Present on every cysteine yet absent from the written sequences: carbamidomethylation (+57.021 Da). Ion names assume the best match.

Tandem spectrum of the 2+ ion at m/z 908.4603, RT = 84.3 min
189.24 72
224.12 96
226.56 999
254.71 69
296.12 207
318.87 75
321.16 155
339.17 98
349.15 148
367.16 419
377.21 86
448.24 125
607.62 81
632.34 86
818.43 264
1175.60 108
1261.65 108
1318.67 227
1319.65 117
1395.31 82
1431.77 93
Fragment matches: 377.21: y3; 448.24: y4; 818.43: y8; 1261.65: y12; 1318.67: y13; 1431.77: y14; 296.12: b3-H2O; 367.16: b4-H2O
Rank 1: EPSALGSGWLGEAIATEK (prob. 0.90)
Mods: none
Matched intensity: 41%
Cleavages seen: 6 of 17
Order not fixed by the main ion series: E1-A4, S7-L10, G11-I14, T16-K18

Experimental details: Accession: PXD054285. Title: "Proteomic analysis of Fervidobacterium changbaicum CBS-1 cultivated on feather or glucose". Source organism: Fervidobacterium changbaicum. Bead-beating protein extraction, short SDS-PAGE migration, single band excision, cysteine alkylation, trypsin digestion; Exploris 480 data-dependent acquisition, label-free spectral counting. Recorded for this sample: strain: CBS-1; genome: CP026721. Protease: trypsin. The measurements were made on Orbitrap Exploris 480.